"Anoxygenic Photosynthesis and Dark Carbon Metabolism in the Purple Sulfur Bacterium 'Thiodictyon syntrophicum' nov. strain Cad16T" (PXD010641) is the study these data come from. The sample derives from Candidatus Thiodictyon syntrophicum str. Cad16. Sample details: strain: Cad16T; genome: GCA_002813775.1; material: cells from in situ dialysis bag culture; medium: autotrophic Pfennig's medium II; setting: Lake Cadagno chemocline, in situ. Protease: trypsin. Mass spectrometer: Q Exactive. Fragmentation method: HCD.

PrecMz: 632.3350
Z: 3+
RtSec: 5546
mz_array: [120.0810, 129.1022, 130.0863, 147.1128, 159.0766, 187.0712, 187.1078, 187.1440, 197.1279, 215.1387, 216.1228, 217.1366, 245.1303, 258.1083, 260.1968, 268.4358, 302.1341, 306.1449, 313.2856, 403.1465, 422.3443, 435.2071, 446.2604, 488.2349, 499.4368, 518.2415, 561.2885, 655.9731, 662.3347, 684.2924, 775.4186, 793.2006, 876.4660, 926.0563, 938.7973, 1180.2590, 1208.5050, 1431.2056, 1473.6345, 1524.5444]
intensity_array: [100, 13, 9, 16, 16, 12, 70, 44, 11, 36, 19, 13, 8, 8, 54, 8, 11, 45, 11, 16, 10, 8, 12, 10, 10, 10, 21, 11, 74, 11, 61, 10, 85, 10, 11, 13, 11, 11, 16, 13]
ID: TGFVMLAGEITLTDADLK
Conf.: 0.99
PTMs: none; Formula: C84H139N19O28S; Monoisotopic mass: 1893.9758 Da; Matched intensity: 72%; Backbone bonds with an ion: 9 of 17; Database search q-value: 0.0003; From protein: S-adenosylmethionine synthase (metK, A0A2K8UGG9); Protein's organism: Candidatus Thiodictyon; Measured neutral mass: 1893.983 Da
Assigned peaks: {"y1": 147.1128, "y2": 260.1968, "y4": 446.2604, "y5": 561.2885, "y6": 662.3347, "y7": 775.4186, "y8": 876.4660, "b2": 159.0766, "b3": 306.1449, "y1-H2O": 129.1022, "y1-NH3": 130.0863, "b5-H2O": 518.2415, "GE internal": 187.0712, "IT-CO internal": 187.1440, "IT-H2O internal": 197.1279, "IT internal": 215.1387, "ML-CO internal": 217.1366, "ML internal": 245.1303, "AGE internal": 258.1083, "TDAD internal": 403.1465, "GFVM internal": 435.2071, "immonium F": 120.0810}